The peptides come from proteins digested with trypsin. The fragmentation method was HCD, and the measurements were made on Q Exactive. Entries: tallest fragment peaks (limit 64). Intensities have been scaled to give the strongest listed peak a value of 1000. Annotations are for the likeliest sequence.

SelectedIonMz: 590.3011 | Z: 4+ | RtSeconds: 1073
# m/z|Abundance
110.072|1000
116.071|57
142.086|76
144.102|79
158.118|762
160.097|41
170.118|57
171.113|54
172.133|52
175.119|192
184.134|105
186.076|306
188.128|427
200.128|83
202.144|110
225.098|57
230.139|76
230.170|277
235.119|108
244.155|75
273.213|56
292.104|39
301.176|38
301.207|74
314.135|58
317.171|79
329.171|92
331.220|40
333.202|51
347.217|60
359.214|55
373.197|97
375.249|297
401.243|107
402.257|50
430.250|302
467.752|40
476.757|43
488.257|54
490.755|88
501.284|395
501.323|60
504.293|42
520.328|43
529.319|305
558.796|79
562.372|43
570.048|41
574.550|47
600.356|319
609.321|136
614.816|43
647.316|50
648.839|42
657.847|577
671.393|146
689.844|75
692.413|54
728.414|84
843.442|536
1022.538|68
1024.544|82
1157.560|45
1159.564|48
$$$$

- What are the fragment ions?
  - y1, 175.119
- y10^2, 689.844
- b1, 301.207
- b2, 430.250
- b3, 529.319
- b4, 600.356
- b5, 671.393
- b6, 728.414
- b7, 843.442
- b8^2, 490.755
- b11^2, 647.316
- y10-CH4SO^2, 657.847
- a1, 273.213
- a2, 402.257
- a3, 501.323
- int. PTD, 314.135
- immonium H, 110.072
- cleaved tag, 230.170

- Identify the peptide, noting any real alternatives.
  [+229.1629]-AEVAAGDHPTDAEM[+15.9949]K[+229.1629]GER
P(correct): 99%

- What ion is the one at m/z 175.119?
  m/z 175.119 is assigned as y1, that is, the last residue (R), charge 1+.